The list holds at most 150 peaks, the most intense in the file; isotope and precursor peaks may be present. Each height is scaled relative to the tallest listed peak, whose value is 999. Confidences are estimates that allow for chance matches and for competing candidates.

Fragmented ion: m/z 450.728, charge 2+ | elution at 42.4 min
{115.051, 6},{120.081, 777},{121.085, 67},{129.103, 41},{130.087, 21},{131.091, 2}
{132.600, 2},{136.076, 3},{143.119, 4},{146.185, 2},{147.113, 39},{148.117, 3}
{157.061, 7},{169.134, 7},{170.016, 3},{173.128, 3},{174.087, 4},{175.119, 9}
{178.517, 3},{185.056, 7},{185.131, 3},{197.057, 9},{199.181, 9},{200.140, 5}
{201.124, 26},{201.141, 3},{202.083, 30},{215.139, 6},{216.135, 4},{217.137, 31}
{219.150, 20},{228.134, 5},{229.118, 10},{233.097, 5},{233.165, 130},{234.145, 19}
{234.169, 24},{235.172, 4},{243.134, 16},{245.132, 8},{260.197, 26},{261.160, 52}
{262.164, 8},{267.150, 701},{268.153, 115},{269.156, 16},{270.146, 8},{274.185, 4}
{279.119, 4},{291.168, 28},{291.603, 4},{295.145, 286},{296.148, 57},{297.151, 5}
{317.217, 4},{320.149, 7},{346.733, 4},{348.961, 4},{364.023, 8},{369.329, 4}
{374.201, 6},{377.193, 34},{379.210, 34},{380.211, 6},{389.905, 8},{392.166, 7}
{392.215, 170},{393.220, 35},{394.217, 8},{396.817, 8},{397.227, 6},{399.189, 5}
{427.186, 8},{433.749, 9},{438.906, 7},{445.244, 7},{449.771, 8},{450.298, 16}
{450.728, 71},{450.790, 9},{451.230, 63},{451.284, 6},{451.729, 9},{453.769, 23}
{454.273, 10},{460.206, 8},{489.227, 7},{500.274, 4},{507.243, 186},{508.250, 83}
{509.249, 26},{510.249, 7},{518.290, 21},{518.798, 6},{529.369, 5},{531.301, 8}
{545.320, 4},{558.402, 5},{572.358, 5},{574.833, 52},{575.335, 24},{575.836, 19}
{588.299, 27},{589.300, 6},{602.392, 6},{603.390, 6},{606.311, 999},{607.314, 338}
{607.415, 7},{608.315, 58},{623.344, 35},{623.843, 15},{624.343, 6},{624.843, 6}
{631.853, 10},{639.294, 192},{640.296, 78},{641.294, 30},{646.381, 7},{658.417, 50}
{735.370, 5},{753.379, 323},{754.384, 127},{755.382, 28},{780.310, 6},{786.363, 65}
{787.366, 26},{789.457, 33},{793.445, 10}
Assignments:
120.081  F immonium
121.085  F immonium isotope
129.103  y1-18
130.087  y1-17
131.091  y1-17 isotope
147.113  y1
148.117  y1 isotope
216.135  y2-18
234.145  y2
267.150  a2
268.153  a2 isotope
269.156  a2 2nd isotope
291.168  y3
295.145  b2
296.148  b2 isotope
297.151  b2 2nd isotope
374.201  y4-18
377.193  y7^2+
392.215  y4
393.220  y4 isotope
394.217  b3
450.728  precursor^2+
451.230  precursor^2+ isotope
451.729  precursor^2+ 2nd isotope
489.227  y5-18
507.243  y5
508.250  y5 isotope
509.249  y5 2nd isotope
510.249  y5 3rd isotope
588.299  y6-18
589.300  y6-18 isotope
606.311  y6
607.314  y6 isotope
608.315  y6 2nd isotope
735.370  y7-18
753.379  y7
754.384  y7 isotope
755.382  y7 2nd isotope
Shortlist:
1) FFVDTGSK (near certain)
Modifications: none
Molecular formula: C42H61N9O13
Cleavages seen: 7 of 7
Protein: Ribosome biogenesis protein NOP53 (NOP53, Q9NZM5)
Taxon: Homo sapiens
Observed mass: 899.441 Da

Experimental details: The origin of the sample is Homo sapiens. For these spectra the fragmentation method was HCD.